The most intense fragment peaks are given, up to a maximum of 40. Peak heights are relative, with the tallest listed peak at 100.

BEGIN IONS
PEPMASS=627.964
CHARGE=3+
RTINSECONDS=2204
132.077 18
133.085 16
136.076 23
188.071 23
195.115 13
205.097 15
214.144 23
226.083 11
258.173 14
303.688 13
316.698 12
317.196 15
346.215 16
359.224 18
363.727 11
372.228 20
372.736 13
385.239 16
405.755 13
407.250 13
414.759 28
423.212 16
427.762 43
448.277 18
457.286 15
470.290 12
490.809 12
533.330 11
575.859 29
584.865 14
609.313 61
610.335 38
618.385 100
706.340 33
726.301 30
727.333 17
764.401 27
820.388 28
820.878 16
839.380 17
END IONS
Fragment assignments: y15^2 at 820.388, b2-NH3 at 226.083
Proposed sequence: NQGESITHALKHVSDDM
Match probability: 60%
Alternative assignments: none of these (prob. 40%)

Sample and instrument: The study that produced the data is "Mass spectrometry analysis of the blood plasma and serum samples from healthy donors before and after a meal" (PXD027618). Taxon: Homo sapiens. No enzymatic digestion preceded the measurement of these peptides. The mass spectrometer used for acquisition was Q Exactive HF.